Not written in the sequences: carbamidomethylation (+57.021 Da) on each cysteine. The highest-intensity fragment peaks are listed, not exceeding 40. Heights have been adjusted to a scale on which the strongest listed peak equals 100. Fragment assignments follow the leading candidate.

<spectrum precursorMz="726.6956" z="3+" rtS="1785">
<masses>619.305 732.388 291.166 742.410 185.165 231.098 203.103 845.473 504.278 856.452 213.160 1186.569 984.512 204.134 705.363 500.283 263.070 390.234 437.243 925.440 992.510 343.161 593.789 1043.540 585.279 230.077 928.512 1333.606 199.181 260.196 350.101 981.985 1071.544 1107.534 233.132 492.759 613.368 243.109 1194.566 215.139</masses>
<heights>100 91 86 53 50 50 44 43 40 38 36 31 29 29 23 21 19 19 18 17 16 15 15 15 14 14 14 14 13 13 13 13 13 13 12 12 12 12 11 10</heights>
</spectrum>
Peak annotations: y6 = 619.305; y7 = 732.388; y3 = 291.166; b6 = 742.410; b2 = 231.098; a2 = 203.103; y8 = 845.473; y5 = 504.278; b7 = 856.452; b10 = 1186.569; b8 = 984.512; y2 = 204.134; p-CH4SO 3+ = 705.363; b4 = 500.283; internal DM[Oxidation] = 263.070; y4 = 390.234; y9 = 992.510; internal IDN = 343.161; b10 2+ = 593.789; y10-CH4SO = 1043.540; b10-NH3 2+ = 585.279; internal DN = 230.077; y9-CH4SO = 928.512; b11 = 1333.606; internal SDM[Oxidation] = 350.101; b9 = 1071.544; y10 = 1107.534; b8 2+ = 492.759; b5 = 613.368; internal NQ = 243.109; y11 = 1194.566
Peptide call: TELRLENQSDM[Oxidation]LIDNVSGK
Assignment confidence: 99%
Modified residues: oxidation on M11; Elemental formula: C89H152N26O35S; Theoretical neutral mass: 2177.0634 Da; Mass error: +0.7 ppm; Matched intensity: 83%; Bond coverage: 15 of 18; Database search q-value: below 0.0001; Species: Aliivibrio salmonicida

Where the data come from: The analysed material came from Aliivibrio salmonicida LFI1238. Recorded for this sample: strain: LFI1238; medium: minimal medium with 1% beta-chitin as sole carbon source; time: mid-exponential phase. Proteolysis was carried out with trypsin. Run on Q Exactive, fragmented with HCD.